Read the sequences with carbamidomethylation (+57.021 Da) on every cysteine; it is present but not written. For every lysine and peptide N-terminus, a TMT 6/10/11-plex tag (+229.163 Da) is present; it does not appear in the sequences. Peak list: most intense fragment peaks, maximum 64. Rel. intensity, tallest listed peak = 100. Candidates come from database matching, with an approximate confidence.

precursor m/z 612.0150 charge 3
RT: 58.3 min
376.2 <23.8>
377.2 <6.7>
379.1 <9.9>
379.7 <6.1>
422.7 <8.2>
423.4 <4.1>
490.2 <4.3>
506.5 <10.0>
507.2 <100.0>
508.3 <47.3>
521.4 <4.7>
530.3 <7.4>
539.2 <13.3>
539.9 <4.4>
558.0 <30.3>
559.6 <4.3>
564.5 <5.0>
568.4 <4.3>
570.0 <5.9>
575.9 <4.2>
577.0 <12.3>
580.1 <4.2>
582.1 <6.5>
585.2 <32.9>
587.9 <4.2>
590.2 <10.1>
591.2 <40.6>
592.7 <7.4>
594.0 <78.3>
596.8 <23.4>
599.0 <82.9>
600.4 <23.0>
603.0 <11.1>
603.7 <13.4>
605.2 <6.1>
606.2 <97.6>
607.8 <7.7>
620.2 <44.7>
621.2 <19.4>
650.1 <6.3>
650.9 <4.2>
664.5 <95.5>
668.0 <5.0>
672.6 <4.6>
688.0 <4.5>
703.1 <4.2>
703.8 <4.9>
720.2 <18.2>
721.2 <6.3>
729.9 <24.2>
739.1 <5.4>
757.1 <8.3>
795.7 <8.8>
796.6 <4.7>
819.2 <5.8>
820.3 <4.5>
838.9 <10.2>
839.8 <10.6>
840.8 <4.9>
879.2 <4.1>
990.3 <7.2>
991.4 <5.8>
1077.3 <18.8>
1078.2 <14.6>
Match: FLTEVGNSHIMK (confidence 0.99)
Modifications: only the fixed ones | Molecular formula: C77[13C]8H138N18[15N]2O22S | Theoretical neutral mass: 1833.0224 Da | Mass error: +0.4 ppm | Explained intensity: 48% | Cleavages seen: 8 of 11 | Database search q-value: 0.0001 | Protein: Dual E2 ubiquitin-conjugating enzyme/E3 ubiquitin-protein ligase BIRC6 (Birc6, O88738) | Residues: 3712-3723 | Protein's organism: Mus musculus | Measured neutral mass: 1833.023 Da | Order not shown by the fragments: F1-L2, V5-N7
Matched peaks:
y1: 376.2
y2: 507.2
y3: 620.2
y4²⁺: 379.1
y5²⁺: 422.7
y8²⁺: 558.0
y10²⁺: 672.6
b2: 490.2
b3: 591.2
b8²⁺: 539.2
b9²⁺: 607.8
b10²⁺: 664.5
b11²⁺: 729.9
b4 or y11-H2O²⁺: 720.2
precursor-H2O³⁺: 606.2
y3+i: 621.2

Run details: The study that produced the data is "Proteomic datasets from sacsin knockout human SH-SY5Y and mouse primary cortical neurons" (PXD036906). Organism of origin: Mus musculus. Lysates acetone precipitated, reduced, alkylated, trypsin digested, TMT labelled and mixed, high pH reversed-phase fractionated into 24 concatenated fractions; nanoLC C18 on Orbitrap Fusion Lumos in SPS-MS3 mode. The proteins had been digested by trypsin. Fragmentation technique: CID. Fragment masses are of low resolution, good to about 0.5 m/z.